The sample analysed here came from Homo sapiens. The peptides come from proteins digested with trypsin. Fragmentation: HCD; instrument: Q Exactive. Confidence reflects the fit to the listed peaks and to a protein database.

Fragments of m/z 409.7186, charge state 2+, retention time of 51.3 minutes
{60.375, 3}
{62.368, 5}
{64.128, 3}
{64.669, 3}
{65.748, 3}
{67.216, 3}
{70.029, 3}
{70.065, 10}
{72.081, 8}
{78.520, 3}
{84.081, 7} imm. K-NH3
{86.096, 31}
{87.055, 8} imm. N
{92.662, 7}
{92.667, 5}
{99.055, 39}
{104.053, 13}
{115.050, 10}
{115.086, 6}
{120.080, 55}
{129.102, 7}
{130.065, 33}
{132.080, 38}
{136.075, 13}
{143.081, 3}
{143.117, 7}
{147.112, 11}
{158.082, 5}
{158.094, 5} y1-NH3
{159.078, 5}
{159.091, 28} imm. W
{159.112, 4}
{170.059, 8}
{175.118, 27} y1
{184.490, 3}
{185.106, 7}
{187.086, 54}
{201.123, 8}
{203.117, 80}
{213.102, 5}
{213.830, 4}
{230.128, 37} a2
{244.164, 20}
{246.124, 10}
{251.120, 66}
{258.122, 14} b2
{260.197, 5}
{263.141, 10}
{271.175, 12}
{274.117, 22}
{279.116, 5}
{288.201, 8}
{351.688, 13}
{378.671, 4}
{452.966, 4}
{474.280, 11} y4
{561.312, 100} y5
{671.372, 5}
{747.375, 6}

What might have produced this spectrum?
WASKNGR, strong

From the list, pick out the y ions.
y1, y4 and y5.